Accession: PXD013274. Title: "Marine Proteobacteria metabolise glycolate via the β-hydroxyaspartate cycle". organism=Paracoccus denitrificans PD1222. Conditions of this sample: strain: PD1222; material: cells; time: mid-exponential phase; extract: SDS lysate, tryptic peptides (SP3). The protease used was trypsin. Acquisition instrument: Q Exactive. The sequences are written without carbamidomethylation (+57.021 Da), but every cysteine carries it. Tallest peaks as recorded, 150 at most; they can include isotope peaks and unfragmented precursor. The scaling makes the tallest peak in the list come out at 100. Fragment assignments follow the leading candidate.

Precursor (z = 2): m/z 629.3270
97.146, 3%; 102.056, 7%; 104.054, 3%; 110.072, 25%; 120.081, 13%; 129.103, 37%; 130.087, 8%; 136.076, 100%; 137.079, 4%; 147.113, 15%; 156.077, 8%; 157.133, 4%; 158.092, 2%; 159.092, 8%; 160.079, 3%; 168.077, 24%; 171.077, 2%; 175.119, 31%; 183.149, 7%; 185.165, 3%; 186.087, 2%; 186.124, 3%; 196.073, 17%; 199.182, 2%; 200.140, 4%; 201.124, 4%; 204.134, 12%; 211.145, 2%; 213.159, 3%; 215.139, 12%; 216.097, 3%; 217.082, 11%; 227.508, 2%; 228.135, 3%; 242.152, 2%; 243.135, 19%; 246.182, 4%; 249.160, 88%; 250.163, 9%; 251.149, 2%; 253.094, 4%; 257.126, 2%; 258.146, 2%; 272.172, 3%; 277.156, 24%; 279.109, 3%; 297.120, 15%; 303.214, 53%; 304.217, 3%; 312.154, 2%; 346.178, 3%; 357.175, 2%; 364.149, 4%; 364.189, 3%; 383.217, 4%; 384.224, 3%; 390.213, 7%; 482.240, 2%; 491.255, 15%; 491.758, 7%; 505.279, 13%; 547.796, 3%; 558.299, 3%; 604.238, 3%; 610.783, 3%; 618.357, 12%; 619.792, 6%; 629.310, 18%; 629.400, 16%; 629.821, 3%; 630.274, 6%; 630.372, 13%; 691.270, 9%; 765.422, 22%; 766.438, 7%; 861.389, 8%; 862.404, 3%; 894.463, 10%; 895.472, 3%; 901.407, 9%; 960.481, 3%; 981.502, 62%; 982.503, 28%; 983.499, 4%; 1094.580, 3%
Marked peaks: y1 (175.119); y2 (303.214); y4 (505.279); y5 (618.357); y6 (765.422); y6++ (383.217); y7 (894.463); y8 (981.502); y8++ (491.255); y9 (1094.580); y9++ (547.796); b2 (277.156); b3 (364.189); y1-NH3 (158.092); b3-H2O (346.178); a2 (249.160); internal-LS (201.124); internal-SE (217.082); internal-SEF (364.149); imm E (102.056); imm F (120.081); imm Y (136.076); imm Y isotope (137.079); a2 isotope (250.163); y2 isotope (304.217); y8++ isotope (491.758); y7 isotope (895.472); y8 isotope (982.503); y8 2nd isotope (983.499)
Top hit: YLSEFLSDKR (confidence 99%)
Monoisotopic mass: 1256.6401 Da | Precursor mass error: -0.5 ppm | From protein: Ferrochelatase (hemH, A1B576) | Protein positions: 40-49 | Organism: Paracoccus denitrificans | Observed mass: 1256.639 Da | Order not shown by the fragments: S7-D8